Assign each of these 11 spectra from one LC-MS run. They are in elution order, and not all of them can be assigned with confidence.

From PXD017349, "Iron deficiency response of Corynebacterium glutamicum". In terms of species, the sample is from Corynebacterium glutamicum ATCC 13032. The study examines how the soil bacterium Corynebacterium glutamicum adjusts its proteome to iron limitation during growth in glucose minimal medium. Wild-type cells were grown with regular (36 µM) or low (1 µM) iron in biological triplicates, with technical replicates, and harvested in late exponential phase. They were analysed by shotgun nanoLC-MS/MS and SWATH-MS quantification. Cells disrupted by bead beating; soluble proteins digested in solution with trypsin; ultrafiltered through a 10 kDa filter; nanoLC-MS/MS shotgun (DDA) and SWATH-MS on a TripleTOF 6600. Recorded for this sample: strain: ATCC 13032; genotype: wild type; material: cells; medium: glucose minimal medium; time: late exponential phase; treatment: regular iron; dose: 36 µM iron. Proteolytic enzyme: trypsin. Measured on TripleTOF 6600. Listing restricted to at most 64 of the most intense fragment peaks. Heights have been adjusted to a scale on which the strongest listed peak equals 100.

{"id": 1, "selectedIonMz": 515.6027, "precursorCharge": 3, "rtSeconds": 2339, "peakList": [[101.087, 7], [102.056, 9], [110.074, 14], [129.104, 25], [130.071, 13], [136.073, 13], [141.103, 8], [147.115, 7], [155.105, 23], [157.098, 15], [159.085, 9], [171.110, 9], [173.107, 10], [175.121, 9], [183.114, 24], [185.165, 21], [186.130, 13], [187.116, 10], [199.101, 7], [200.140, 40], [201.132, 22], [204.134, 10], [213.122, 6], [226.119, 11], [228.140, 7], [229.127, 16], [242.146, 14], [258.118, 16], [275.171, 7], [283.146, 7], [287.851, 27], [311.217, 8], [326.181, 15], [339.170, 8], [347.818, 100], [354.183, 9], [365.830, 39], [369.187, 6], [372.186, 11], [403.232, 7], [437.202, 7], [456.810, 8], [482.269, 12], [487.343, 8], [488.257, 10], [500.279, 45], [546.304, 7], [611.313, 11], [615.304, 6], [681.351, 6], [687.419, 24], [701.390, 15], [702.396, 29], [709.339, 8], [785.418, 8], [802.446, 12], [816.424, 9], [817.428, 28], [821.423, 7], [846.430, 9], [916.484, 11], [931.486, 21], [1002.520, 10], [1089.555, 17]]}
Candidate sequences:
#1 VGAEVSAEDAEKLAR, probability 0.99
Annotated peaks: y1 +R 175.121 | y4 +KLA 487.343 | y6 +AE 687.419 | y7 +D 802.446 | y8 +E 931.486 | y9 +A 1002.520 | y10 +S 1089.555 | b2 +VG 157.098 | y2-17 229.127 | y7-17 785.418 | b4-18 339.170 | a2 129.104 | a3 200.140 | immonium E 102.056

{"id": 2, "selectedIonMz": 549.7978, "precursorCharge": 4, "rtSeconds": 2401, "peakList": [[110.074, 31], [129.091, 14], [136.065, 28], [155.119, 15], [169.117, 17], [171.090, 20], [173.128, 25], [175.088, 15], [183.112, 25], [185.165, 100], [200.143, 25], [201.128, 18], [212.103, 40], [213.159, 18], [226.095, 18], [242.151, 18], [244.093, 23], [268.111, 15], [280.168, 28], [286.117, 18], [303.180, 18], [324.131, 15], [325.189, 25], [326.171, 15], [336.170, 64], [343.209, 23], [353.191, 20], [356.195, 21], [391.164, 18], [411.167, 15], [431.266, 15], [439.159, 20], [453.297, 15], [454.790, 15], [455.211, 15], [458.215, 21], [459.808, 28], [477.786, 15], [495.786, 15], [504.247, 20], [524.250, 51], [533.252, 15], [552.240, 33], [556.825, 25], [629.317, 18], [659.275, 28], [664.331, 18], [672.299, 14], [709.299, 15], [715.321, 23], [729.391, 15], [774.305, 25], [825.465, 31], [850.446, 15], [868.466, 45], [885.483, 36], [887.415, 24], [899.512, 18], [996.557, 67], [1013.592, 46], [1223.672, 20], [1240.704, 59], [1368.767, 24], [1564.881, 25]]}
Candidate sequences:
#1 LSSTDPNLQNIPVRTEAGRK, probability 0.90
Annotated peaks: y4 431.266 | y9 1013.592 | y11 +NI 1240.704 | y12 +Q 1368.767 | b7 715.321 | y3-17 343.209 | y8-17 899.512 | y9-17 996.557 | y11-17 1223.672 | b2-18 183.112 | a2 173.128

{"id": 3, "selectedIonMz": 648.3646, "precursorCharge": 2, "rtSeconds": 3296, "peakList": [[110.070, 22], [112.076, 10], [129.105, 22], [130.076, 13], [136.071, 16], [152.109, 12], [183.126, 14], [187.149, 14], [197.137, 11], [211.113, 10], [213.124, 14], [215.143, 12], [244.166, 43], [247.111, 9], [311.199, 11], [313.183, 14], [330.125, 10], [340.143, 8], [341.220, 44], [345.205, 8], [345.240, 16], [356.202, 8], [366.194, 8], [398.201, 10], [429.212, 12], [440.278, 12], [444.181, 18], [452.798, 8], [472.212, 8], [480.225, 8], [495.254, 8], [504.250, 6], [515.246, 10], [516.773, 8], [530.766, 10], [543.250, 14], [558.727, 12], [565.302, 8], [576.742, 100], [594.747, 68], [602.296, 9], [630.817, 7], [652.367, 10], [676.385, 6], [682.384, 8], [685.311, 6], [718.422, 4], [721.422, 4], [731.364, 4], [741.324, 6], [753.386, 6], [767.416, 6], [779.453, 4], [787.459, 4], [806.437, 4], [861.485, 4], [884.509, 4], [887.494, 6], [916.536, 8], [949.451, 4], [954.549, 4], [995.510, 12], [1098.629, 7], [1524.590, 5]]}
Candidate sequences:
#1 LTVDDVNVVPPK, probability 0.90
Annotated peaks: y2 +PK 244.166 | y3 +P 341.220 | y4 +V 440.278 | b2 +LT 215.143

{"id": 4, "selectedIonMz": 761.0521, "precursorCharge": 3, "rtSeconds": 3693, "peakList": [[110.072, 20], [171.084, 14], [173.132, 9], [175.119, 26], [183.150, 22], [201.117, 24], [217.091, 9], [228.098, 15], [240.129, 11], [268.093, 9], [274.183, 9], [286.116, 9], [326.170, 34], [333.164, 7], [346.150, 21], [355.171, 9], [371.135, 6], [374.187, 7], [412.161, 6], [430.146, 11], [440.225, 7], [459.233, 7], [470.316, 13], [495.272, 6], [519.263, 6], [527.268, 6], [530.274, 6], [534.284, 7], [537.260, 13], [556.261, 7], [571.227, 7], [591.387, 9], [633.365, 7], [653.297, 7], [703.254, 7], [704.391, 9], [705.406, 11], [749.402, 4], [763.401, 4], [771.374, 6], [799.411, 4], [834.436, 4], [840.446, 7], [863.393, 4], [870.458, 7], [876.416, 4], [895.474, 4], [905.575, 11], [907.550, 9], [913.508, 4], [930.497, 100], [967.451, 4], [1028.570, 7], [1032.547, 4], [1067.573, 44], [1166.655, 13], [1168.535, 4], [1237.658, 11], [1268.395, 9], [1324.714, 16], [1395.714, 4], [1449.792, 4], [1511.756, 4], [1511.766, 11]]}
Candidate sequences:
#1 ISGSTDPLDASAVHPEAYPVVR, probability 0.99
Annotated peaks: y1 +R 175.119 | y2 +V 274.183 | y4 +PV 470.316 | y5 +Y 633.365 | y8 +PEA 930.497 | y9 +H 1067.573 | y9(2+) 534.284 | y10 +V 1166.655 | y11 +A 1237.658 | y12 +S 1324.714 | y13 +A 1395.714 | b8 771.374 | b3-18 240.129 | a2 173.132 | internal-DPL 326.170 | immonium H 110.072

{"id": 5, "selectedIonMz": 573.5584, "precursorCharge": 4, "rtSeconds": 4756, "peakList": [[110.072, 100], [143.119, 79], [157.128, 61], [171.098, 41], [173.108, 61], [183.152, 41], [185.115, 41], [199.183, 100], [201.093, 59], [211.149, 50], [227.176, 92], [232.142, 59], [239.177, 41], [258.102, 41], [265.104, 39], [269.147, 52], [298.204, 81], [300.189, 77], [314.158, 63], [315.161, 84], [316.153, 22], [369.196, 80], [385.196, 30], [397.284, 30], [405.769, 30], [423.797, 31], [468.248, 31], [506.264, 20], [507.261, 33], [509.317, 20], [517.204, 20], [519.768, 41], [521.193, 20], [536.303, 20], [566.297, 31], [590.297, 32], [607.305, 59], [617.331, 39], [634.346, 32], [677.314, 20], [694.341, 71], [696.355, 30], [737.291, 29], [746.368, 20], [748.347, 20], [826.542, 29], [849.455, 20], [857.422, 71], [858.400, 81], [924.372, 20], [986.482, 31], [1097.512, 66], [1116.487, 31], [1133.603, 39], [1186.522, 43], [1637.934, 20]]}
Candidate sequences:
#1 ILAVQSPLGLLAEEYSTHHGR, probability 0.90
Annotated peaks: y2 +GR 232.142 | y3 +H 369.196 | y4 +H 506.264 | y5 +T 607.305 | y6 +S 694.341 | y10 1186.522 | b2 +IL 227.176 | b4 +AV 397.284 | y6-17 677.314 | a2 199.183 | immonium H 110.072

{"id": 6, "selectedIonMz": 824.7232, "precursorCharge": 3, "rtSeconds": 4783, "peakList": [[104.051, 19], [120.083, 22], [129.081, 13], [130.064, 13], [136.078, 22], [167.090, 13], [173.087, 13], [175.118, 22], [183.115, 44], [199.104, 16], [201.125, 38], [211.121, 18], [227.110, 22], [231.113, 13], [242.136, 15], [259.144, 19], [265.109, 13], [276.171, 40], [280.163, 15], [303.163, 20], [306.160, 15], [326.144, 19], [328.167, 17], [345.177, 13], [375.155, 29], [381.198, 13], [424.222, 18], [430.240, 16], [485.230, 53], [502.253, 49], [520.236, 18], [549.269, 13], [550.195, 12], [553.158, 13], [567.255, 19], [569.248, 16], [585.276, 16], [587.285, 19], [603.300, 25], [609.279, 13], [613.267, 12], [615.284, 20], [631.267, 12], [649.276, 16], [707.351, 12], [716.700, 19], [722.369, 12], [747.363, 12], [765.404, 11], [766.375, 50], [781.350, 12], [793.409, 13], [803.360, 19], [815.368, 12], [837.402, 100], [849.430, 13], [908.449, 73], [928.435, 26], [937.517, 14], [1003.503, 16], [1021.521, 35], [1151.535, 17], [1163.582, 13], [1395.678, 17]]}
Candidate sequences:
#1 EVDGFTPSLMSTADLAAYTPETR, probability 0.90
Annotated peaks: y1 +R 175.118 | y2 +T 276.171 | y4 +PE 502.253 | y5 +T 603.300 | y6 +Y 766.375 | y7 +A 837.402 | y8 +A 908.449 | y9 +L 1021.521 | y13 1395.678 | b6 649.276 | y2-17 259.144 | y4-17 485.230 | y9-18 1003.503 | b6-18 631.267 | b8-18 815.368 | b9-18 928.435 | a2 201.125 | internal-TP 199.104 | immonium M 104.051 | immonium F 120.083 | immonium Y 136.078

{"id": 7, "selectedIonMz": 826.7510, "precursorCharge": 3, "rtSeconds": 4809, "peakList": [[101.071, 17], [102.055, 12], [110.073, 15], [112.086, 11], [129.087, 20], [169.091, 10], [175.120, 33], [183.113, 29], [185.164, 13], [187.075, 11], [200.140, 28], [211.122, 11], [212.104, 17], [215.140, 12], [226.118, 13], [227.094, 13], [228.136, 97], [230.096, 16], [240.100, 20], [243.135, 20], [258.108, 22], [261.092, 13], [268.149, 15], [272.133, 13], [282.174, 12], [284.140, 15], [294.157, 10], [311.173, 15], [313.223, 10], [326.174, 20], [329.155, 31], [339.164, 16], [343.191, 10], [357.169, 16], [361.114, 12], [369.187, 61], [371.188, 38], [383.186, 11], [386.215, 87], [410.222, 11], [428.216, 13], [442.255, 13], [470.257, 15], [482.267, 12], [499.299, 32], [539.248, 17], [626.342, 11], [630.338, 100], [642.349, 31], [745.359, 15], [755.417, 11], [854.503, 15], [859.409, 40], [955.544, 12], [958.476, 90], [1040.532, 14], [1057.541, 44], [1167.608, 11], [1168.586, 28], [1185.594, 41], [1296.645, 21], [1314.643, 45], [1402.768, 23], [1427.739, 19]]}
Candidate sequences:
#1 SGEDPWPGLHGLNYTVIPQLER, probability 0.90
Annotated peaks: y1 +R 175.120 | y5 642.349 | y7 +VI 854.503 | y8 +T 955.544 | y12 1402.768 | y20(2+) 1167.608 | b18-18(2+) 958.476 | immonium Q 101.071 | immonium E 102.055 | immonium H 110.073 | immonium R-17 112.086

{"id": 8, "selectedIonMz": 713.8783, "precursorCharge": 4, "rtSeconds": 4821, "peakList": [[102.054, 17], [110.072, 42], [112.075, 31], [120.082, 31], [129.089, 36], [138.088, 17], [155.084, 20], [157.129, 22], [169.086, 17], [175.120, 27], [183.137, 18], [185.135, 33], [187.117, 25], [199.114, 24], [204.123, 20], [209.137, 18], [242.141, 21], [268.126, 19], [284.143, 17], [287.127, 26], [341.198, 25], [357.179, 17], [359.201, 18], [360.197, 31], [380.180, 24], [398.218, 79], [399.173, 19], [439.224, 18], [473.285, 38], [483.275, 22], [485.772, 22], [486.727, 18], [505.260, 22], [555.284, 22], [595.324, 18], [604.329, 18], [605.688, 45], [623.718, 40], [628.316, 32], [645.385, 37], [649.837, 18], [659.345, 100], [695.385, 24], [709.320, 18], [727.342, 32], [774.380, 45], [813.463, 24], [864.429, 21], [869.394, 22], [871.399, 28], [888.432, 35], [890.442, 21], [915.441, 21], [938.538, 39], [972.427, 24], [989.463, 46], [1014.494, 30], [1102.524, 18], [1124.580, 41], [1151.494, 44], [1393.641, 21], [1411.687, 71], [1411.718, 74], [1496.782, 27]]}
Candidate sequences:
#1 LFHVGRLDADTEGLLLLTNDGELANR, probability 0.90
Annotated peaks: y1 +R 175.120 | y3 +AN 360.197 | y4 +L 473.285 | y6 +GE 659.345 | y7 +D 774.380 | y8 +N 888.432 | y9 +T 989.463 | b3 +LFH 398.218 | b8 938.538 | b10 +AD 1124.580 | b13 +TEG 1411.687 | y8-17 871.399 | y9-17 972.427 | y9-17(2+) 486.727 | immonium E 102.054 | immonium H 110.072 | immonium F 120.082

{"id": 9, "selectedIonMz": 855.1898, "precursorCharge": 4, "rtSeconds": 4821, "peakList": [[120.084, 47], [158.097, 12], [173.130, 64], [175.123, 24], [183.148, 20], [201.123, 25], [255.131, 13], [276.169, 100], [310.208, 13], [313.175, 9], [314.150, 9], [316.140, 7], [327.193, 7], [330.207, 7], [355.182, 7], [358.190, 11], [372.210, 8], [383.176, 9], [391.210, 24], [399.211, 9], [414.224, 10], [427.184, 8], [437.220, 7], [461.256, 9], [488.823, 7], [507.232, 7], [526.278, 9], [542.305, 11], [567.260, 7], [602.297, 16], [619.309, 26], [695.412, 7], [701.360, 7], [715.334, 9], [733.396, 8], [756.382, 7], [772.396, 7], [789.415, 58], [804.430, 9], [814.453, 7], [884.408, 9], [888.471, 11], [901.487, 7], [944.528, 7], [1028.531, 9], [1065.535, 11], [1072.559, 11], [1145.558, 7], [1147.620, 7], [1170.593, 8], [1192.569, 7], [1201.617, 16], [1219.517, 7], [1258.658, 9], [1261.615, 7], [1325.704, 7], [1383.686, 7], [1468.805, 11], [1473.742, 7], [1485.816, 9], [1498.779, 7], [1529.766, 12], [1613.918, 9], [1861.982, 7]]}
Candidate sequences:
#1 SIFPIVTDRDRELFGLQGQGGDQVGILDDTR, probability 0.60
Annotated peaks: y2 +TR 276.169 | y5 +LDD 619.309 | y7 +GI 789.415 | b2 +SI 201.123 | b22(2+) 1201.617 | y6-17(2+) 358.190 | y7-17 772.396 | y11-18 1170.593 | a2 173.130 | internal-QGQ 314.150 | immonium F 120.084

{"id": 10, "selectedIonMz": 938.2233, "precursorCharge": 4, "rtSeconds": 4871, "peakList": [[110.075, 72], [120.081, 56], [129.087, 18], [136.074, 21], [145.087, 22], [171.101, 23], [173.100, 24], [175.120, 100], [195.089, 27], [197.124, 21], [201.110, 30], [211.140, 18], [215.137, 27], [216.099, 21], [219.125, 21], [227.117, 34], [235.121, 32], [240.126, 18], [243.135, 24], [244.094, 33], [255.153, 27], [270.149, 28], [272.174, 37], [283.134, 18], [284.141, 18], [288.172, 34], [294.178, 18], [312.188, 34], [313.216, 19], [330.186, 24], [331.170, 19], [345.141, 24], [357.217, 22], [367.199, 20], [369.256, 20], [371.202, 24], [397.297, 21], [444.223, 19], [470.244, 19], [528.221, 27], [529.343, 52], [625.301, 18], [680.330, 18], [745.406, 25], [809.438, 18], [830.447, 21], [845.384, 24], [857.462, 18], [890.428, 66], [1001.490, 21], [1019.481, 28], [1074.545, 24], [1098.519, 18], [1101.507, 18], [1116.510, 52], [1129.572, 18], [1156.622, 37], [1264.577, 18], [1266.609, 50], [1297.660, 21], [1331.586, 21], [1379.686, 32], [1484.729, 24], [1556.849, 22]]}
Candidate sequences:
#1 LPHGLETNISREELLELGQAFANTPEGFNYHPR, probability 0.90
Annotated peaks: y1 +R 175.120 | y2 +P 272.174 | y7 890.428 | y8 +E 1019.481 | y9 +P 1116.510 | y22(2+) 1266.609 | y26(3+) 1001.490 | b2 +LP 211.140 | y9-18 1098.519 | y24-17(2+) 1379.686 | b3-18 330.186 | internal-ETN 345.141 | immonium F 120.081 | immonium Y 136.074

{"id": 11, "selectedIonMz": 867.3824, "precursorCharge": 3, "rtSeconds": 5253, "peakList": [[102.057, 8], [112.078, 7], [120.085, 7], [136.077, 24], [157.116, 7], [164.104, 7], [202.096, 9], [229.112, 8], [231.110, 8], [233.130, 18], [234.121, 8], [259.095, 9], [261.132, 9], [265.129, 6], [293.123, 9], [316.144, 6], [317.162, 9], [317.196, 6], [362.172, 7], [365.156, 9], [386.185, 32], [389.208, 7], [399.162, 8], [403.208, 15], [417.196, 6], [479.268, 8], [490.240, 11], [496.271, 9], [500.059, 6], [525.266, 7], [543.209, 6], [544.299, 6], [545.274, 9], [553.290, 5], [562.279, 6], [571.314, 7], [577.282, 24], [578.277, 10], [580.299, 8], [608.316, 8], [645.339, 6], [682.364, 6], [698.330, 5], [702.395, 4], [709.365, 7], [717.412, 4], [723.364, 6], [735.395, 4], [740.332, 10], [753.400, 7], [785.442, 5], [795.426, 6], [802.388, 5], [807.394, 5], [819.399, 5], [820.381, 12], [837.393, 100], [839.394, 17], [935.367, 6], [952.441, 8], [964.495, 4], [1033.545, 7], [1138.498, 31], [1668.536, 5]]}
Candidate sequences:
#1 YSNLFTMYEEAIGEDPYSSPMR, probability 0.90
Annotated peaks: y3 +PMR 403.208 | y4 +S 490.240 | y5 +S 577.282 | y6 +Y 740.332 | y7 +P 837.393 | y10 +GED 1138.498 | y3-17 386.185 | y7-17 820.381 | immonium Y 136.077